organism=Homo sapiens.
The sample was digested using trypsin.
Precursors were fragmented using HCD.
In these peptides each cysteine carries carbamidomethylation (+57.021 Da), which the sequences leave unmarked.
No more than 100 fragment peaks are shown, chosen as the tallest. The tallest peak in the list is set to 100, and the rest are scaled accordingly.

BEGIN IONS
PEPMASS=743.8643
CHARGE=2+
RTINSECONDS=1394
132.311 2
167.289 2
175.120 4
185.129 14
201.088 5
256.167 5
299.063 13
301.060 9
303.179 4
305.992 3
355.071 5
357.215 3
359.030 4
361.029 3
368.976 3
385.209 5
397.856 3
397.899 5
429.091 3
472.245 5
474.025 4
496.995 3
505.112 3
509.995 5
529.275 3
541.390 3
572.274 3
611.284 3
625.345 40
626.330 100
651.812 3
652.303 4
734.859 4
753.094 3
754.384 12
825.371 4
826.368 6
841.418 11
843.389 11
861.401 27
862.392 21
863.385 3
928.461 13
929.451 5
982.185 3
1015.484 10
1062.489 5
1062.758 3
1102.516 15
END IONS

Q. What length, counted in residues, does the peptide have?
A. The peptide has 14 residues.

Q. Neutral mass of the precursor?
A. First m/z − 1.00728, then × 2: 1485.714 Da.

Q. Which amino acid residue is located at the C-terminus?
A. R, that is, arginine.

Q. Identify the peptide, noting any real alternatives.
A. {"LAAESSSSQPPQ[+0.9840]QR": "90%", "LAAESSSSQPPQQ[+0.9840]R": "5%"}
Same sequence; the site is what is uncertain.

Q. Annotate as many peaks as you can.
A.
626.33 → y(5)
861.40 → b(9)
1102.52 → y(10)
185.13 → b(2)
928.46 → y(8)
754.38 → y(6)
841.42 → y(7)
843.39 → b(9)-H2O
1015.48 → y(9)
201.09 → AE internal
472.25 → b(5)
385.21 → b(4)
256.17 → b(3)
175.12 → y(1)
303.18 → y(2)
734.86 → precursor-H2O²⁺
651.81 → y(12)²⁺
529.28 → y(4)
357.22 → a(4)

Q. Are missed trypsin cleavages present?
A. No missed cleavages.